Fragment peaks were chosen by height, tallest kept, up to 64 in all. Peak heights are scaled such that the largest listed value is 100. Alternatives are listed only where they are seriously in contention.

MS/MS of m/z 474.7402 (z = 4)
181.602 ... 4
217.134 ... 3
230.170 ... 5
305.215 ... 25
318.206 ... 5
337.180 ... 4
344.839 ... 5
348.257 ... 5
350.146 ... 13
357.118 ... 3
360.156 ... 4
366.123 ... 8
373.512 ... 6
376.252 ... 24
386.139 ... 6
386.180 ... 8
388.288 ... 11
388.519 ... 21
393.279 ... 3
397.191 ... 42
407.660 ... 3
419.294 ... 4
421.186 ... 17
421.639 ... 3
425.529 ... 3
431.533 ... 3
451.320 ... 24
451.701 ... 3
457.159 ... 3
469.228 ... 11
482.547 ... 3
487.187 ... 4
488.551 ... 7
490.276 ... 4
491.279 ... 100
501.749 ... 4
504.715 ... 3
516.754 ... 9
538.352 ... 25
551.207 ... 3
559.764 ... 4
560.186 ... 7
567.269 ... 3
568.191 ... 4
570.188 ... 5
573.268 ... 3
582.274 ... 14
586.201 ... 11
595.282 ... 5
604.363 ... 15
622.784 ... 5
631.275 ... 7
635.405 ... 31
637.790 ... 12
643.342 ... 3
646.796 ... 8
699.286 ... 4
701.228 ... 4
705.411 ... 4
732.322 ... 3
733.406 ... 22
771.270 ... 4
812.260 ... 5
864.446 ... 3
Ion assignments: nothing assigned
Possible sequences: unknown
Measured neutral mass: 1894.932 Da

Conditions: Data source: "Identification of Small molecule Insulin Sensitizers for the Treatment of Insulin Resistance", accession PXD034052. The sample analysed here came from Mus musculus. Conditions of this sample: multiplex: pooled TMTpro-16plex channels of mixed experimental conditions. Digestion enzyme: trypsin. The peptide ions were fragmented by HCD; the mass spectrometer was Orbitrap Eclipse.